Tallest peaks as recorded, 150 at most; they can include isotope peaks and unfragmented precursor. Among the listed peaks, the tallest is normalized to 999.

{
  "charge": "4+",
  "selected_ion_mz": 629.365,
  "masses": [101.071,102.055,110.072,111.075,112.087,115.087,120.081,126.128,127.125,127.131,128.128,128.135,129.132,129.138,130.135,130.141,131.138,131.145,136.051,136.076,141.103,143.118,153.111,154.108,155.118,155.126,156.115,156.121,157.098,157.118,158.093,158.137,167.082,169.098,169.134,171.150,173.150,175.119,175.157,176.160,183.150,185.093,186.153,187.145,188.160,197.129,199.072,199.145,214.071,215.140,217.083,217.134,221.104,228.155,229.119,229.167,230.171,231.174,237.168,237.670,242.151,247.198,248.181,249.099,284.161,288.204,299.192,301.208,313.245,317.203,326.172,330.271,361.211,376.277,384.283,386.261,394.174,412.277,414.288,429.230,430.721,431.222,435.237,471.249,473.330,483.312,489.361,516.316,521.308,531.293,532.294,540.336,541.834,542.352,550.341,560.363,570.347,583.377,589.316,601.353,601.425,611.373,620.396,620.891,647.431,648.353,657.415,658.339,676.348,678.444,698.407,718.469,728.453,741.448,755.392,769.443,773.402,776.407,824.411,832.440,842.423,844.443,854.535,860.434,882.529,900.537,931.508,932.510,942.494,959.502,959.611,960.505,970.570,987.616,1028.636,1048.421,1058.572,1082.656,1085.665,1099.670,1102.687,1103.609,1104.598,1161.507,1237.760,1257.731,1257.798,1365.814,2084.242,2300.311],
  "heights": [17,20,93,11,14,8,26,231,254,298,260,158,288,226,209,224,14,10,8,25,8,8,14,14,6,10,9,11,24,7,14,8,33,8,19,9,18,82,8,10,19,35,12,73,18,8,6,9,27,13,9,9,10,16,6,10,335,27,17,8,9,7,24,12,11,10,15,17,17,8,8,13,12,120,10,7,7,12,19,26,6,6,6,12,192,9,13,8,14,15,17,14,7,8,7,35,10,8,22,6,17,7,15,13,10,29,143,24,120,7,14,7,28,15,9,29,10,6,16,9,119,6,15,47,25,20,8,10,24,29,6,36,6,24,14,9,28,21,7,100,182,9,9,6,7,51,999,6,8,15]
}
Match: TLSEAGK[TMT6plex]STSIQSFK[TMT6plex]DK[TMT6plex] (uncertain, 50%) / something unlisted (uncertain, 50%)
Observed mass: 2513.431 Da
Labelled peaks: whole tag 230.171, reporter 127.131, reporter 129.132, reporter 128.128, reporter 127.125, reporter 126.128, reporter 129.138, reporter 130.141, reporter 130.135, reporter 128.135, y1+ 376.277, a2+ 187.145, precursor++ 1257.731, whole tag iso1 231.174, immonium F 120.081, y5+ 1082.656, immonium E 102.055, immonium Q 101.071, y15+ 2300.311, reporter 131.138, b2+ 215.140, b3-H2O+ 284.161, reporter 131.145, b9+ 1104.598, b2-H2O+ 197.129, y13+ 2084.242, y5++ 541.834, b4+ 431.222

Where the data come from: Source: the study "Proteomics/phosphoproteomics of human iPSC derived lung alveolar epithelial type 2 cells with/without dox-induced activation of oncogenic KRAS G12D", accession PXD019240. This one is from Homo sapiens. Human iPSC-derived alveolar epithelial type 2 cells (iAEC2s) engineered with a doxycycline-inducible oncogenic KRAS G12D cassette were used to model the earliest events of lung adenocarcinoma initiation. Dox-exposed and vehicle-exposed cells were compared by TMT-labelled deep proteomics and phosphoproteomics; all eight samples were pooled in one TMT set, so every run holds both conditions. Experimental condition: strain: iPSC line with NKX2-1 GFP and SFTPC tdTomato reporters; material: iPSC-derived alveolar epithelial type 2 cells; genotype: doxycycline-inducible KRAS G12D in AAVS1; extract: whole proteome; tmt mix: doxycycline vs vehicle. Digested with trypsin. Instrument of acquisition: Q Exactive HF-X. Fragment m/z values are singly charged equivalents where a charge could be assigned, and as recorded otherwise.